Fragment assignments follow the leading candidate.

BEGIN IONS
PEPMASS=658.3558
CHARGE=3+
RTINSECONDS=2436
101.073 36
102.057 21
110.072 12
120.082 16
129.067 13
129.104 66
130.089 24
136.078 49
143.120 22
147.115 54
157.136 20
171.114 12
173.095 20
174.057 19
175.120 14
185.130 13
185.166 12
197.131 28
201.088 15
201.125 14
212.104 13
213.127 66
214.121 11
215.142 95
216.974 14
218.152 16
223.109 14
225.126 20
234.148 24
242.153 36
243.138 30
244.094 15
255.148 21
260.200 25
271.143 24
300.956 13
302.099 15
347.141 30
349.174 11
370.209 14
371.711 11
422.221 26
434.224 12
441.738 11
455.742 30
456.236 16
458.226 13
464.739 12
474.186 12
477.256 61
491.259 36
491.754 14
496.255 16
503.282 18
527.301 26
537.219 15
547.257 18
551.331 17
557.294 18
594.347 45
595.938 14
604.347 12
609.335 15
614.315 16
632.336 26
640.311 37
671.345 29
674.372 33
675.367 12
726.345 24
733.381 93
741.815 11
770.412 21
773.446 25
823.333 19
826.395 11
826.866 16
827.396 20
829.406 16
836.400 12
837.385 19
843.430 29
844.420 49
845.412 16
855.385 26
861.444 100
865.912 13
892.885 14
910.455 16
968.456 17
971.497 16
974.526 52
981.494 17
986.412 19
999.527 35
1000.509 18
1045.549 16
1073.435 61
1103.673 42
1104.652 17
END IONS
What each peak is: 101.073 -> immonium Q, 102.057 -> immonium E, 129.104 -> y_1-H2O, 130.089 -> y_1-NH3, 147.115 -> y_1, 173.095 -> a_2, 201.088 -> b_2, 243.138 -> y_4-H2O²⁺, 260.200 -> y_2, 271.143 -> int NVG, 422.221 -> y_7-H2O²⁺, 455.742 -> b_9-H2O²⁺, 456.236 -> b_9-NH3²⁺, 458.226 -> b_4, 464.739 -> b_9²⁺, 474.186 -> int TENE, 491.259 -> b_10-H2O²⁺, 491.754 -> b_10-NH3²⁺, 503.282 -> y_4, 557.294 -> b_5, 614.315 -> y_5-H2O, 632.336 -> y_5, 671.345 -> b_6, 733.381 -> y_6, 770.412 -> b_7, 843.430 -> y_7-H2O, 844.420 -> y_7-NH3, 861.444 -> y_7, 910.455 -> b_9-H2O, 974.526 -> y_8, 981.494 -> b_10-H2O, 999.527 -> b_10, 1045.549 -> y_9
Peptide: AEKEVNVGTAIQTENEIK [0.99]
PTMs: none; Theoretical neutral mass: 1972.0113 Da; Intensity explained: 41%; Backbone bonds with an ion: 13 of 17; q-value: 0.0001; Measured neutral mass: 1972.046 Da

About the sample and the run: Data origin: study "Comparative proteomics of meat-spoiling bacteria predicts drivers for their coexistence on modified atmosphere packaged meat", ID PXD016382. Conditions of this sample: material: bacterial cells; medium: meat simulation medium; time: exponential growth phase. Digest: trypsin. Spectra were recorded on Q Exactive HF-X using HCD fragmentation.